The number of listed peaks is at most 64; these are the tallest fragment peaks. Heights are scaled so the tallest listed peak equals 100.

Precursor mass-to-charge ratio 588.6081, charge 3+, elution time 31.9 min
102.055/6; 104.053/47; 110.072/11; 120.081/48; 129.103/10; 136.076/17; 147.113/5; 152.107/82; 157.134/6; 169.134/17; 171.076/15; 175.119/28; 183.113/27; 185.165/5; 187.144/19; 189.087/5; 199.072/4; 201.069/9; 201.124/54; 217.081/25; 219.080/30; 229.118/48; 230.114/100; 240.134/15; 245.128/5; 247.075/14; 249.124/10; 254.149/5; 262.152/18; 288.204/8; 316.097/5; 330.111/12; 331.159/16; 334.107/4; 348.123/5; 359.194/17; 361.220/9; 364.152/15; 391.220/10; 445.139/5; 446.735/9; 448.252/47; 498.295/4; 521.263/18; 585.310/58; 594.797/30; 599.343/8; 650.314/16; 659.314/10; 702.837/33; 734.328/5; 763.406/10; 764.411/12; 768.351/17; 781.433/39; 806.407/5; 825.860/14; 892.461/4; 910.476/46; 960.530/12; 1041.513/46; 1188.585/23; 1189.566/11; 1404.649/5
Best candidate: IDMSEFMEK(+68.03)HSVSR (firm, 99%)
Mods: crotonylation on K9 | Formula: C75H118N20O25S2 | Theoretical neutral mass: 1762.8018 Da | Precursor error: +0.4 ppm | Explained intensity: 66% | Bonds covered: 13 of 13 | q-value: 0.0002 | From protein: Chaperone protein ClpB (clpB, P63285) | Order not fixed by the main ion series: none
Labelled peaks:
- y1 +R, 175.119
- y2 +S, 262.152
- y3 +V, 361.220
- y4 +S, 448.252
- y5 +H, 585.310
- y6 +K(+68.03), 781.433
- y6++, 391.220
- y7 +E, 910.476
- y8 +M, 1041.513
- y8++, 521.263
- y9 +F, 1188.585
- y9++, 594.797
- y10++ +E, 659.314
- y11 +S, 1404.649
- y11++, 702.837
- y12++ +M, 768.351
- y13++ +D, 825.860
- b2 +ID, 229.118
- y2-NH3, 245.128
- y6-NH3, 764.411
- y7-H2O, 892.461
- y7-H2O++, 446.735
- y10-H2O++, 650.314
- a2, 201.124
- int. SE-CO, 189.087
- int. SE-H2O, 199.072
- int. MS-H2O, 201.069
- int. SE, 217.081
- int. MS, 219.080
- int. DM, 247.075
- int. DMS-H2O, 316.097
- int. MSE-H2O, 330.111
- int. DMS, 334.107
- int. MSE, 348.123
- int. SEF, 364.152
- immonium E, 102.055
- immonium M, 104.053
- immonium H, 110.072
- immonium F, 120.081

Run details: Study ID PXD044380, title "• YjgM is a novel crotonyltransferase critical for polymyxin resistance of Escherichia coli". The biological source of the sample is Escherichia coli. Conditions of this sample: material: whole-cell protein; genotype: wild type; extract: crotonyl-lysine peptide enrichment. Protein digestion was performed with trypsin. Mass spectrometer: Q Exactive. Fragmentation method: HCD.